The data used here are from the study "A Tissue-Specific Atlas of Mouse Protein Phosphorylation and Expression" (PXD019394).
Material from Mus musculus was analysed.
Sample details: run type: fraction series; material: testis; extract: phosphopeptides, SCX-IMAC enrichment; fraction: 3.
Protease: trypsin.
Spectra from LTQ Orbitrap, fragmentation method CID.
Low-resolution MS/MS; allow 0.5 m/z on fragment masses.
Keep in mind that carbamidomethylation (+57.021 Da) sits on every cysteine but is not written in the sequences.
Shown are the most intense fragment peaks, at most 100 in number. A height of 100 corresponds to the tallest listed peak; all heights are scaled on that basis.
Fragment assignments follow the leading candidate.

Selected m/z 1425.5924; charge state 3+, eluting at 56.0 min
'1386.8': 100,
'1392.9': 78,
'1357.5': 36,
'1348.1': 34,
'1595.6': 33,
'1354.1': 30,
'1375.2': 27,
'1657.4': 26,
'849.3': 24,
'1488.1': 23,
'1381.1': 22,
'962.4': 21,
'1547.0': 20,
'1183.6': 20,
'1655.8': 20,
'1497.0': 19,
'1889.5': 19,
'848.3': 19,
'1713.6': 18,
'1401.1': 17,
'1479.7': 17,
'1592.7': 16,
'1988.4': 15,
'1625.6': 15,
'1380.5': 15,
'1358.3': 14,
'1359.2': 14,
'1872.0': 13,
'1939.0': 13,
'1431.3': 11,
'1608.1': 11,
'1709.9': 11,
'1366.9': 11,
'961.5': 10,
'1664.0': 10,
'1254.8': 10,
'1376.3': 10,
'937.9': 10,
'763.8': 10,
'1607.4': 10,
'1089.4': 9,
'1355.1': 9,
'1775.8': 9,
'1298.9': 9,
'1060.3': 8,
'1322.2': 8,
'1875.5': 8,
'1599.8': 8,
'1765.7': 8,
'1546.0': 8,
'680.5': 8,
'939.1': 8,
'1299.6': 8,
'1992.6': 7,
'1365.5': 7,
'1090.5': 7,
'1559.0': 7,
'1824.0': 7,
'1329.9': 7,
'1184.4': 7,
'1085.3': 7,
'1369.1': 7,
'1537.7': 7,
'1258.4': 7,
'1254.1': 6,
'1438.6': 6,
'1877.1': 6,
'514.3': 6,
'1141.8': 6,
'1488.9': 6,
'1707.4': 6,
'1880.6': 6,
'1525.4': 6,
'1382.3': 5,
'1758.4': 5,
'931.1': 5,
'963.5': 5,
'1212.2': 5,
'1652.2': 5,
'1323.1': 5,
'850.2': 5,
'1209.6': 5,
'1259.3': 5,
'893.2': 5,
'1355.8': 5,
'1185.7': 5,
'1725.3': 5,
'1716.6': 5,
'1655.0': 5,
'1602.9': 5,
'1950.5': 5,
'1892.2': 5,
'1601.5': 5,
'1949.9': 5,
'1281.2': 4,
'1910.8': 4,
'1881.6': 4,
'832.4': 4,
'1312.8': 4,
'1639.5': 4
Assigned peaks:
m/z 514.3: b5
m/z 848.3: y7
m/z 961.5: y8
m/z 1085.3: b10
m/z 1209.6: b21-H3PO4²⁺
m/z 1258.4: b21²⁺
m/z 1299.6: b12
m/z 1357.5: y12
m/z 1358.3: y12 13C
m/z 1366.9: b23-NH3²⁺ or b23-H2O²⁺
m/z 1386.8: y35³⁺
m/z 1392.9: p-H3PO4³⁺
m/z 1488.1: y24²⁺
m/z 1592.7: b27²⁺
m/z 1595.6: b14
m/z 1608.1: b28-H3PO4²⁺
m/z 1657.4: b28²⁺
m/z 1713.6: b29²⁺ or b30-H3PO4²⁺
m/z 1775.8: y16-H3PO4
m/z 1880.6: y31²⁺
m/z 1889.5: y32-H3PO4²⁺
m/z 1939.0: y33-H3PO4²⁺
Peptide candidates:
  DPSVDITQ(deam)DLVDES(ph)EEERFDDM(ox)SS(ph)PGLELPSCELSR as its M+1 isotope, 0.65
  DPSVDITQDLVDES(ph)EEERFDDM(ox)SS(ph)PGLELPSCELSR as its M+2 isotope, 0.10
  DPSVDITQDLVDESEEERFDDM(ox)S(ph)S(ph)PGLELPSCELSR as its M+2 isotope, 0.10
Source protein: Serine/threonine-protein phosphatase 4 regulatory subunit 3A (Ppp4r3a, Q6P2K6)